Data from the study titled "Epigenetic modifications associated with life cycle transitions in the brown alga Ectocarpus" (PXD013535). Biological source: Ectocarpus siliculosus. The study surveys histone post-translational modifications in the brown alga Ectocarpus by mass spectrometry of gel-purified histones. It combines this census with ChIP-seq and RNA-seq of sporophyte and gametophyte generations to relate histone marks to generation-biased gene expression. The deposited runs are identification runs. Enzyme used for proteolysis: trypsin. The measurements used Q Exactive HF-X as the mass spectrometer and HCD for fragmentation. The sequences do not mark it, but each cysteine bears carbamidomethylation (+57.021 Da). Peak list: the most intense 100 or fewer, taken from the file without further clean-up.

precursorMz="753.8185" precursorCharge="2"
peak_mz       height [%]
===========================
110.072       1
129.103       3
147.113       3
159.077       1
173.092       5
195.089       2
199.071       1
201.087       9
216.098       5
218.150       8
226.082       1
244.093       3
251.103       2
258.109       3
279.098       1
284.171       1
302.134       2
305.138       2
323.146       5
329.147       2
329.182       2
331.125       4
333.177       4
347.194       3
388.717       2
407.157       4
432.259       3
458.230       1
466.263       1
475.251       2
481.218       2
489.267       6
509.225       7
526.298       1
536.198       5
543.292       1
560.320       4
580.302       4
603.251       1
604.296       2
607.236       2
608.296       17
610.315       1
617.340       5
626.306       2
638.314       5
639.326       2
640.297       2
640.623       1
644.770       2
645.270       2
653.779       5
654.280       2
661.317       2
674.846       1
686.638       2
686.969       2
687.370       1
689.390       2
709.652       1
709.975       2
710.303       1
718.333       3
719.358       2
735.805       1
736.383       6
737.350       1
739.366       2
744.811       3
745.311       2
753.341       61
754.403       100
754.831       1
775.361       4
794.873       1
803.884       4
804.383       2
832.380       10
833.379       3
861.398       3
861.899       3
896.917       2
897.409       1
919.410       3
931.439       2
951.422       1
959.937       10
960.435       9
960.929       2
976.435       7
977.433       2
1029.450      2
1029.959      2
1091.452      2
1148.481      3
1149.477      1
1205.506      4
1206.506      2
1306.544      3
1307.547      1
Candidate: AETGGDGSGGGGN(+0.98)GVDAK
Conf.: 0.99
PTMs: deamidation on N13 | Theoretical neutral mass: 1505.6230 Da | Precursor mass error: -0.4 ppm | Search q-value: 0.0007 | Taxon: Ectocarpus siliculosus
Identified fragments: 832.380 (y10), 201.087 (b2), 218.150 (y2), 976.435 (y12), 489.267 (y5), 216.098 (TGG internal), 653.779 (y16(2+)), 173.092 (a2), 331.125 (TGGD internal), 775.361 (y9), 1205.506 (y15), 333.177 (y3), 919.410 (y11), 147.113 (y1), 718.333 (y8), 833.379 (y10 13C), 744.811 (precursor-H2O(2+)), 1148.481 (y14), 1306.544 (y16), 129.103 (y1-H2O), 977.433 (y12 13C), 1091.452 (y13), 302.134 (b3), 604.296 (y6), 644.770 (y16-H2O(2+)), 654.280 (y16(2+) 13C), 1206.506 (y15 13C), 329.147 (GN(+0.98)GV internal), 745.311 (precursor-H2O(2+) 13C), 661.317 (y7), 645.270 (y16-H2O(2+) 13C), 603.251 (y15(2+)), 1307.547 (y16 13C), 1149.477 (y14 13C)